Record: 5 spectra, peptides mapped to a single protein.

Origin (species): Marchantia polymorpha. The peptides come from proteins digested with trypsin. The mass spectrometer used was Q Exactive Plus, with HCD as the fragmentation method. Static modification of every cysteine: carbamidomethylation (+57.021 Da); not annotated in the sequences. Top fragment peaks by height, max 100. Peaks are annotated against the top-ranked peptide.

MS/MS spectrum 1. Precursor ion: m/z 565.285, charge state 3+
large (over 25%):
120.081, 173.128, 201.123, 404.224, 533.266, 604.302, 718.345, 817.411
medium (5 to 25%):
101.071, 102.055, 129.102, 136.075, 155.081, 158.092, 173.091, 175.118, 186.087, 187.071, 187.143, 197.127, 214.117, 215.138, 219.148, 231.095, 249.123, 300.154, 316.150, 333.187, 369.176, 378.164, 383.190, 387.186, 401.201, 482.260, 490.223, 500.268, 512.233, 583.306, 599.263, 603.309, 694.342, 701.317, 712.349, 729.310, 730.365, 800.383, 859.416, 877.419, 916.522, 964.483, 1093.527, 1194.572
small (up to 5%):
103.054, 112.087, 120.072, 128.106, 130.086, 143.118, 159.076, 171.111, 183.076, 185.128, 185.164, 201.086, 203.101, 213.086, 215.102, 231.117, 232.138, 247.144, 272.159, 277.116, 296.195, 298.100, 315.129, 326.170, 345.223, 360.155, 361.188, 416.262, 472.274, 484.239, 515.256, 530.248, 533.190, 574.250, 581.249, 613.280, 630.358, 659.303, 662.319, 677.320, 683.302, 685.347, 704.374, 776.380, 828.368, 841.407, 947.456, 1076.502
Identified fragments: imm(E) (102.06), imm(R-NH3) (112.09), imm(F) (120.08), y1-NH3 (158.09), int(GT) (159.08), int(AE-CO) (173.09), a2 (173.13), y1 (175.12), int(AE-H2O) (183.08), int(AL) (185.13), int(NA) (186.09), int(DA) (187.07), int(LT-CO) (187.14), int(LT-H2O) (197.13), int(AE) (201.09), b2 (201.12), int(TE-CO) (203.10), int(TE-H2O) (213.09), int(VN) (214.12), int(VD) (215.10), int(LT) (215.14), int(FV-CO) (219.15), int(TE) (231.10), int(FV) (247.14), int(EF-CO) (249.12), int(EF) (277.12), int(DAL) (300.15), int(NAE) (315.13), b3 (316.15), y3 (333.19), int(TEF-H2O) (360.16), int(FVN) (361.19), b4-H2O (369.18), int(TEF) (378.16), b4 (387.19), int(DALT) (401.20), y4 (404.22), a5 (472.27), b5-H2O (482.26), b5 (500.27), y5-H2O (515.26), y5 (533.27), b6-H2O (583.31), y6 (604.30), y7-NH3 (701.32), b7-H2O (712.35), y7 (718.35), b7 (730.37), y8-NH3 (800.38), y8 (817.41), b8-H2O (859.42), b8 (877.42), y9-NH3 (947.46), y9 (964.48), y10-NH3 (1076.50), y10 (1093.53), y11 (1194.57)
Ranking:
1) TVDALTEFVNAEAGTR [99%]

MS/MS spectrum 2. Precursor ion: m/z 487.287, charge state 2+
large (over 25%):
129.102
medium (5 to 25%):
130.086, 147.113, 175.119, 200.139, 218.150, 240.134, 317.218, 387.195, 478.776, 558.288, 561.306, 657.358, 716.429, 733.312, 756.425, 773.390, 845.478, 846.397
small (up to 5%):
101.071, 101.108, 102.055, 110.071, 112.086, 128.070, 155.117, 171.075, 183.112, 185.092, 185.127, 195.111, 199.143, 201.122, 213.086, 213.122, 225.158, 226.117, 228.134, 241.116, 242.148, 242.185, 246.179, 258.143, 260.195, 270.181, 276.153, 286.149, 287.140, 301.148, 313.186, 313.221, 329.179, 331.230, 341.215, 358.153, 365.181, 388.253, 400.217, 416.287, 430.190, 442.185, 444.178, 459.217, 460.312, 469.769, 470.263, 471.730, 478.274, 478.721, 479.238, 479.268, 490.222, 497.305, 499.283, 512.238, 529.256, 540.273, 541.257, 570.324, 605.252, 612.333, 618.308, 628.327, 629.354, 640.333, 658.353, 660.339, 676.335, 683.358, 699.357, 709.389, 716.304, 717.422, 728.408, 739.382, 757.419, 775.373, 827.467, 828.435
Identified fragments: a1 (101.11), imm(E) (102.06), y1-H2O (129.10), y1-NH3 (130.09), y1 (147.11), int(VV) (199.14), y2-H2O (200.14), y2-NH3 (201.12), y2 (218.15), b2-H2O (240.13), b2-NH3 (241.12), b2 (258.14), int(VVA) (270.18), int(SNV) (301.15), int(NVV) (313.19), y3 (317.22), b6^2 (329.18), int(SNVV) (400.22), y4 (416.29), int(ESNV) (430.19), b4-NH3 (442.19), b4 (459.22), prec-H2O^2 (478.27), prec-NH3^2 (478.78), b5-H2O (540.27), b5-NH3 (541.26), b5 (558.29), b6-NH3 (640.33), b6 (657.36), y7 (716.43), b7 (756.43), b8 (827.47), y8-NH3 (828.44), y8 (845.48)
Ranking:
1) KESNVVVAK [99%]

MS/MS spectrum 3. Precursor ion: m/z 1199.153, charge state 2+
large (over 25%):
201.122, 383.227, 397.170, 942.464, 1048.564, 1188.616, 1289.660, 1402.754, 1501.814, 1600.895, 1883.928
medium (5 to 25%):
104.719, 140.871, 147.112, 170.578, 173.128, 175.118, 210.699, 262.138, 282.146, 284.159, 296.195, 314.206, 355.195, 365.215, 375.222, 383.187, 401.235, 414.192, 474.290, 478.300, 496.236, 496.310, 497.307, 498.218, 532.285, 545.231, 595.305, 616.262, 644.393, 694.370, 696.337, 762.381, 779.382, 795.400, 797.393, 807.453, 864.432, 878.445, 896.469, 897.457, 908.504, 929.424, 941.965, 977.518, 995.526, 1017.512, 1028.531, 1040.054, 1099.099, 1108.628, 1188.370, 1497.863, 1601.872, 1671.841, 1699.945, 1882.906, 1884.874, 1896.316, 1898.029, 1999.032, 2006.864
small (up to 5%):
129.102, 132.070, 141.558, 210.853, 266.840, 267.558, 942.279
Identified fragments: y1-H2O (129.10), y1 (147.11), a2 (173.13), b2 (201.12), y2 (262.14), b3-H2O (284.16), int(VLT-H2O) (296.20), int(VLT) (314.21), y3 (375.22), int(STPP) (383.19), int(LTPA) (383.23), int(PPSD) (397.17), y4 (474.29), int(PPSDV) (496.24), int(PANFD) (545.23), int(PPSDVV) (595.31), y6 (644.39), b8-H2O (779.38), b8 (797.39), b9-H2O (878.45), b9 (896.47), b10-H2O (977.52), b10 (995.53), y20-NH3^2 (1040.05), y20^2 (1048.56), y21^2 (1099.10), b11 (1108.63), y11 (1188.62), y12 (1289.66), y13 (1402.75), y14 (1501.81), y15 (1600.90), y16 (1699.95), y19 (1999.03)
Ranking:
1) LSTPPSDVVVLTPANFDAVVLDK [99%]

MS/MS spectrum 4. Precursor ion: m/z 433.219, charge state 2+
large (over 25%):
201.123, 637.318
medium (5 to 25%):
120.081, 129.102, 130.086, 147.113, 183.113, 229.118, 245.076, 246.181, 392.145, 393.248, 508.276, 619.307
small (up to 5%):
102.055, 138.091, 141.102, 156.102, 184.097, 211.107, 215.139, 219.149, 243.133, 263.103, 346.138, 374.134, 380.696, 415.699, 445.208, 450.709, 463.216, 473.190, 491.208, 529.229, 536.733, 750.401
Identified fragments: imm(E) (102.06), imm(F) (120.08), y1-H2O (129.10), y1-NH3 (130.09), y1 (147.11), a2 (201.12), b2-H2O (211.11), int(LE-CO) (215.14), b2 (229.12), int(LE) (243.13), int(ED) (245.08), y2 (246.18), int(DF) (263.10), int(EDF-H2O) (374.13), int(EDF) (392.15), y3 (393.25), b4 (473.19), y4 (508.28), y5-H2O (619.31), y5 (637.32), y6 (750.40)
Ranking:
1) DLEDFVK [99%]

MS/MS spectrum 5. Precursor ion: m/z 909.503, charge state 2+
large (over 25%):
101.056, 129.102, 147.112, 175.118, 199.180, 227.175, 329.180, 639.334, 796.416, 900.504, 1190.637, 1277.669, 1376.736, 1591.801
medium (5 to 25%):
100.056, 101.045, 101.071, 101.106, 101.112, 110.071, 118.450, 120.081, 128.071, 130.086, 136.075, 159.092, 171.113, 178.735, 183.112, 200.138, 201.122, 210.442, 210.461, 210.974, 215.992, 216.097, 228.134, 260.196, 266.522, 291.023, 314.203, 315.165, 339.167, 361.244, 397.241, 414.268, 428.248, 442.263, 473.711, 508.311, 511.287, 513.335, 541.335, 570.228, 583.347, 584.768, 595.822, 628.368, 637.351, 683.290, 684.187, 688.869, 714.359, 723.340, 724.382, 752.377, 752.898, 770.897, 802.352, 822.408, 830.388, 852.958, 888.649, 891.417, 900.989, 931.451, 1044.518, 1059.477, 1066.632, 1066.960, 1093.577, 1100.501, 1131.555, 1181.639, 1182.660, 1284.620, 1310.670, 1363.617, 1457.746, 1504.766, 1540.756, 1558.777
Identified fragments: imm(K) (101.11), imm(F) (120.08), y1-H2O (129.10), y1-NH3 (130.09), y1 (147.11), int(AV) (171.11), int(LS-H2O) (183.11), a2 (199.18), int(LS) (201.12), int(SGA) (216.10), b2 (227.18), int(GAV) (228.13), y2 (260.20), b3 (314.20), int(SGAV) (315.17), int(LSGA) (329.18), y3 (361.24), a5 (414.27), b5 (442.26), y4 (508.31), a6 (513.34), b6 (541.34), y10^2 (595.82), b7 (628.37), y5 (637.35), y11^2 (639.33), y12^2 (688.87), y13^2 (724.38), y6 (752.38), y14^2 (752.90), b15-H2O^2 (770.90), y15^2 (796.42), y16^2 (852.96), prec-H2O^2 (900.50), prec-NH3^2 (900.99), b11 (1066.63), y9 (1093.58), b12 (1181.64), y10 (1190.64), y11 (1277.67), b13 (1310.67), y12 (1376.74), b14 (1457.75), y14 (1504.77), b15 (1558.78), y15 (1591.80)
Ranking:
1) ILSGAVSPNKVDEFTIK [99%]

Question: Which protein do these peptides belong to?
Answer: protein disulfide-isomerase (AXG93_763s1270, A0A176WRD3).

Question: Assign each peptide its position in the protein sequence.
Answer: TVDALTEFVNAEAGTR (122-137), LSTPPSDVVVLTPANFDAVVLDK (140-162), KESNVVVAK (194-202), DLEDFVK (241-247), ILSGAVSPNKVDEFTIK (338-354).

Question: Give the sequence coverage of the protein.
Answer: 20% coverage, from 72 of 365 residues.